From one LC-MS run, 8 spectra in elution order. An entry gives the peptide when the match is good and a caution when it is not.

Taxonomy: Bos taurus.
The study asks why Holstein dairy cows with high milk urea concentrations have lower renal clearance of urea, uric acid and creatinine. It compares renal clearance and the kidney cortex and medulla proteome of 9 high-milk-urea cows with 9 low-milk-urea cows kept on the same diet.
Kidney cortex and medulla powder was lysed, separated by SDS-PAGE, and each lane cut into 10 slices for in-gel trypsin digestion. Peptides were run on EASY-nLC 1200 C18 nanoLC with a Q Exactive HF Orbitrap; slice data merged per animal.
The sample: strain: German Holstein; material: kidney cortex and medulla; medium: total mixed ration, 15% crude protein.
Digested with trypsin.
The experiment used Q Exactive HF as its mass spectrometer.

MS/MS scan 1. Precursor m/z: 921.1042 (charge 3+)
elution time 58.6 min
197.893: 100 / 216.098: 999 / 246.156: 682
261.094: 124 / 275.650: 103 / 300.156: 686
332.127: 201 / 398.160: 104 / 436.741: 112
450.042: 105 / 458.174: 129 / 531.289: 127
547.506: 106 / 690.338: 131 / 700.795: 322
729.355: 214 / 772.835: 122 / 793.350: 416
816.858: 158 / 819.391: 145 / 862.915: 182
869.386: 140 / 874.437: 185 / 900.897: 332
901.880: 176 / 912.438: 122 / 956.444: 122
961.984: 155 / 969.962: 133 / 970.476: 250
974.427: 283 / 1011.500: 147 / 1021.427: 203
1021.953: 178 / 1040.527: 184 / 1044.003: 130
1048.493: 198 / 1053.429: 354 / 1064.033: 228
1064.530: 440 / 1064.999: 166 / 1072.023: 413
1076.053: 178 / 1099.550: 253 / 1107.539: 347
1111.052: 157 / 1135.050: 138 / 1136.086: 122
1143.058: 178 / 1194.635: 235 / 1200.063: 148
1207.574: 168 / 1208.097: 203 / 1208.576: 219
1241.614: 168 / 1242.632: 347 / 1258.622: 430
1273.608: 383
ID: SQMEAAGFTISGANHPIC[+71.0371]PVM[+15.9949]LGDAR selected as M+1
Probability correct: 98%
Other contenders: nothing close
Bonds covered: 13 of 25
Protein's organism: Bos taurus
Order not shown by the fragments: S1-Q2, G7-F8, T9-I10, G12-H15, P16-I17, P19-M21, L22-D24, A25-R26
Ions assigned: 216.098 -> b2, 246.156 -> y2, 332.127 -> MEA internal, 458.174 -> b4-H2O, 531.289 -> y5, 819.391 -> y15++, 862.915 -> y16++, 874.437 -> y8, 969.962 -> y18++, 1048.493 -> y9, 1072.023 -> y20++, 1107.539 -> y21++, 1111.052 -> y22-CH4SO++, 1143.058 -> y22++, 1207.574 -> y23++, 1241.614 -> y11-NH3, 1258.622 -> y11

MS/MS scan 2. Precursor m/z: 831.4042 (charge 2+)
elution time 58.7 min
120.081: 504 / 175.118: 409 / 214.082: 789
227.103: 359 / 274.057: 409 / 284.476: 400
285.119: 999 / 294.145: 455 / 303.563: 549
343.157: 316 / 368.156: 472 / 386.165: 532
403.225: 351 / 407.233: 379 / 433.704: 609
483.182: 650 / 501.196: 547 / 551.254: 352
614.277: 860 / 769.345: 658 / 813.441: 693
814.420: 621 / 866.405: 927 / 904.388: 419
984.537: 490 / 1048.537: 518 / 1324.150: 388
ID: [+27.9949]-GQATDIAIQAEEIM[+15.9949]K
Probability correct: 90%
Other contenders: nothing close
Bonds covered: 7 of 14
Protein's organism: Bos taurus
Order not shown by the fragments: G1-Q2, A7-E12, M14-K15
Ions assigned: 214.082 -> b2, 285.119 -> b3, 294.145 -> y2, 368.156 -> b4-H2O, 386.165 -> b4, 407.233 -> y3, 483.182 -> b5-H2O, 501.196 -> b5, 614.277 -> b6, 984.537 -> y9-CH4SO, 1048.537 -> y9

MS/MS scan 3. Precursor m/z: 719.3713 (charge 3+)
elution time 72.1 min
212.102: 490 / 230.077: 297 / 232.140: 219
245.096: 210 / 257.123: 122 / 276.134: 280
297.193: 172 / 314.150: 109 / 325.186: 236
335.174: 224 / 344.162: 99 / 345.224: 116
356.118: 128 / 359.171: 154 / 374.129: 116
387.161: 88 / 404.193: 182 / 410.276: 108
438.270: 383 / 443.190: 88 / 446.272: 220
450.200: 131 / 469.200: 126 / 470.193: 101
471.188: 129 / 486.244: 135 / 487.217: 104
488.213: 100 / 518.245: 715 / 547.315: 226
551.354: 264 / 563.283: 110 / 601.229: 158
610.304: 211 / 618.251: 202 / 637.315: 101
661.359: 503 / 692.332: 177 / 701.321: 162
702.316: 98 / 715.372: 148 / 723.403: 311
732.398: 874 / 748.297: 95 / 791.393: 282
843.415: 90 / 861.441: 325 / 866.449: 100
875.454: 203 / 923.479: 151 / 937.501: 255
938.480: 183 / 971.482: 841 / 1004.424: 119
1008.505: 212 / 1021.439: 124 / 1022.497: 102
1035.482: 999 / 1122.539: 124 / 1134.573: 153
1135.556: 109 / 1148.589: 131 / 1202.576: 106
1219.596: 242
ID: PGGLLLGDE[+14.0157]APNFEANTTIGR
Probability correct: 90%
Other contenders: nothing close
Bonds covered: 15 of 20
Protein's organism: Bos taurus
Order not shown by the fragments: P1-G3, G7-D8, E9-A10, G20-R21
Ions assigned: 212.102 -> b3, 232.140 -> y2, 297.193 -> a4, 325.186 -> b4, 345.224 -> y3, 359.171 -> PNF internal, 410.276 -> a5, 438.270 -> b5, 446.272 -> y4, 488.213 -> PNFE internal, 547.315 -> y5, 551.354 -> b6, 610.304 -> y11++, 637.315 -> y12-NH3++, 661.359 -> y6, 715.372 -> y7-NH3, 723.403 -> b8, 732.398 -> y7, 861.441 -> y8, 937.501 -> b10, 1008.505 -> y9, 1122.539 -> y10, 1148.589 -> b12, 1202.576 -> y11-NH3, 1219.596 -> y11

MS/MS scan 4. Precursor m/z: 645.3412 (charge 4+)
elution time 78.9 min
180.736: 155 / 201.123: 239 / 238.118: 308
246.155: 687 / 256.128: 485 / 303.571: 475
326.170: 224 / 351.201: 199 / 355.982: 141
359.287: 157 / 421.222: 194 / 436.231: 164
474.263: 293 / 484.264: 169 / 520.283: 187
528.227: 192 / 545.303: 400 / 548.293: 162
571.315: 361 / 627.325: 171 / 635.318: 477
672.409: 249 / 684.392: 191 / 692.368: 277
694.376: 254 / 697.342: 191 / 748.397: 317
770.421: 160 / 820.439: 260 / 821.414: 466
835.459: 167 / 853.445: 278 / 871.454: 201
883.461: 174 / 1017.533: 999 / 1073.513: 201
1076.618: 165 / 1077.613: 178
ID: VTASGPGLSTYGVPASLPVEFAIDAR selected as M+3
Probability correct: 90%
Other contenders: nothing close
Bonds covered: 8 of 25
Protein's organism: Bos taurus
Order not shown by the fragments: V1-T2, A3-T10, Y11-L17, P18-V19, I23-D24, A25-R26
Ions assigned: 201.123 -> b2, 238.118 -> PAS-H2O internal, 246.155 -> y2, 256.128 -> PAS internal, 326.170 -> PVE internal, 474.263 -> y4, 545.303 -> y5, 692.368 -> y6, 821.414 -> y7, 853.445 -> b10-H2O, 871.454 -> b10, 1017.533 -> y9

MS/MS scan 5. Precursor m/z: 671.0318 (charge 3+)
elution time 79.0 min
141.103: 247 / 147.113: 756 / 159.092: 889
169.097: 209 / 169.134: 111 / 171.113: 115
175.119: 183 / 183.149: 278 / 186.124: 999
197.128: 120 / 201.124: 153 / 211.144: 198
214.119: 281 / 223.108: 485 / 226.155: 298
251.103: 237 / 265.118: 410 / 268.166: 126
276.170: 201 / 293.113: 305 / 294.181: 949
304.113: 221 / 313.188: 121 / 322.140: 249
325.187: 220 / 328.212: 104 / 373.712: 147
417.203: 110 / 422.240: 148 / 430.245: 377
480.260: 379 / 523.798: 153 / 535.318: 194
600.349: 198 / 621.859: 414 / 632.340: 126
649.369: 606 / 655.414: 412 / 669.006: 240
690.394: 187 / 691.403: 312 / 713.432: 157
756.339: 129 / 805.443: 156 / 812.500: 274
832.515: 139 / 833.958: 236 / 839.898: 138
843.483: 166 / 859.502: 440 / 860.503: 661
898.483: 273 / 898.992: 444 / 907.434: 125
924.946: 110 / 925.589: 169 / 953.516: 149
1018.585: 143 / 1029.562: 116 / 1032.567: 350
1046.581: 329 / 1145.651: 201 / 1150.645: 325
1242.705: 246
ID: NVEGFSPKPMTLLTSLFK selected as M+2
Probability correct: 80%
Other contenders: nothing close
Ions assigned: 147.113 -> y1, 186.124 -> a2, 214.119 -> b2, 276.170 -> y2-H2O, 294.181 -> y2, 313.188 -> SPK internal, 691.403 -> y6-NH3, 805.443 -> y14++, 833.958 -> y15++, 898.483 -> y16++, 898.992 -> y16++ isotope, 1150.645 -> y10

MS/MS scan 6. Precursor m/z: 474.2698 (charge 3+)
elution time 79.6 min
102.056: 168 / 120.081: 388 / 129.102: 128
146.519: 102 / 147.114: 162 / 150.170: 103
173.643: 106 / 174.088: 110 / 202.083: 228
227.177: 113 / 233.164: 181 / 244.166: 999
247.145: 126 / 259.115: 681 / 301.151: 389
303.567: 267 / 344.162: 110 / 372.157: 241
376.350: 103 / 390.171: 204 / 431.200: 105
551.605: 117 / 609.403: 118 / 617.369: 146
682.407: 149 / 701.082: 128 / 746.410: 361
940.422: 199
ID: NSVFLIEM[+15.9949]LLPK selected as M+1
Probability correct: 99%
Other contenders: nothing close
Bonds covered: 6 of 11
Protein's organism: Bos taurus
Order not shown by the fragments: N1-S2, F4-I6, M8-L10
Ions assigned: 102.056 -> immonium E, 120.081 -> immonium F, 129.102 -> y1-H2O, 147.114 -> y1, 174.088 -> a2, 202.083 -> b2, 227.177 -> LI internal, 244.166 -> y2, 247.145 -> VF internal, 301.151 -> b3, 372.157 -> IEM[+15.9949]-H2O internal, 390.171 -> IEM[+15.9949] internal, 617.369 -> y5, 746.410 -> y6

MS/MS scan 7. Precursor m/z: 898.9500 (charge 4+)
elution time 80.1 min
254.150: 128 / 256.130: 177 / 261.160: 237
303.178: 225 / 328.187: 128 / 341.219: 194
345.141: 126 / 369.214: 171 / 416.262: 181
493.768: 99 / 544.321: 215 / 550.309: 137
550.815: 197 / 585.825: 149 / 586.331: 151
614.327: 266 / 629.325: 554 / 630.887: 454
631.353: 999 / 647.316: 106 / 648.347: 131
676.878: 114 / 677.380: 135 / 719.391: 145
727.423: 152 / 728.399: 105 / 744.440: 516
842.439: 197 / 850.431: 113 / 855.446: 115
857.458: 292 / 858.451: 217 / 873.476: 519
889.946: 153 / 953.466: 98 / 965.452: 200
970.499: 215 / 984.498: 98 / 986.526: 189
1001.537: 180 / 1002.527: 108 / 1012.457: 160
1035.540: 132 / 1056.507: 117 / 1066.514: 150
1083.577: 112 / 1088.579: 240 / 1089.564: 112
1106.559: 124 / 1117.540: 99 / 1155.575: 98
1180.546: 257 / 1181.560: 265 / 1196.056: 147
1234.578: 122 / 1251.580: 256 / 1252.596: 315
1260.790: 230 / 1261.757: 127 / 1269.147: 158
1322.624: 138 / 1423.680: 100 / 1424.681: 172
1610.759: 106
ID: GTPIPDSSSTLGSGEFTGVKELDDISQEISQLQR selected as M+1
Probability correct: 90%
Other contenders: nothing close
Bonds covered: 12 of 33
Protein's organism: Bos taurus
Order not shown by the fragments: G1-P3, P5-L11, G12-D24, Q33-R34
Ions assigned: 256.130 -> b3, 303.178 -> y2, 341.219 -> a4, 345.141 -> SQE internal, 369.214 -> b4, 416.262 -> y3, 544.321 -> y4, 614.327 -> y5-NH3, 631.353 -> y5, 727.423 -> y6-NH3, 744.440 -> y6, 873.476 -> y7, 970.499 -> y17-H2O++, 984.498 -> y8-NH3, 1001.537 -> y8, 1056.507 -> b11, 1088.579 -> y9, 1196.056 -> b24++, 1252.596 -> b25++, 1424.681 -> b28++

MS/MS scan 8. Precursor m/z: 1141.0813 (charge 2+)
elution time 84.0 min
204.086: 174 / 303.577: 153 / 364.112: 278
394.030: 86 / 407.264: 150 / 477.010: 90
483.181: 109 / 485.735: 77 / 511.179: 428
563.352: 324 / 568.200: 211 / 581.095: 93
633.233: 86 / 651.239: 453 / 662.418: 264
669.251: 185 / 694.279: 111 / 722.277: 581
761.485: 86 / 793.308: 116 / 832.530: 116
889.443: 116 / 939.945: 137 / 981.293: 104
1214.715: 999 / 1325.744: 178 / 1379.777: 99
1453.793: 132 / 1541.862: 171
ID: [+27.9949]-YGDFGTAAQQPDGLAVVGVFLK
Probability correct: 90%
Other contenders: nothing close
Bonds covered: 11 of 21
Protein's organism: Bos taurus
Order not shown by the fragments: Y1-D3, A8-Q10, P11-L14, G18-V19, F20-K22
Ions assigned: 364.112 -> b3, 407.264 -> y3, 483.181 -> a4, 511.179 -> b4, 563.352 -> y5, 568.200 -> b5, 651.239 -> b6-H2O, 662.418 -> y6, 669.251 -> b6, 722.277 -> b7-H2O, 761.485 -> y7, 793.308 -> b8-H2O, 832.530 -> y8, 1214.715 -> y12, 1325.744 -> y13-NH3, 1453.793 -> y14-NH3, 1541.862 -> y15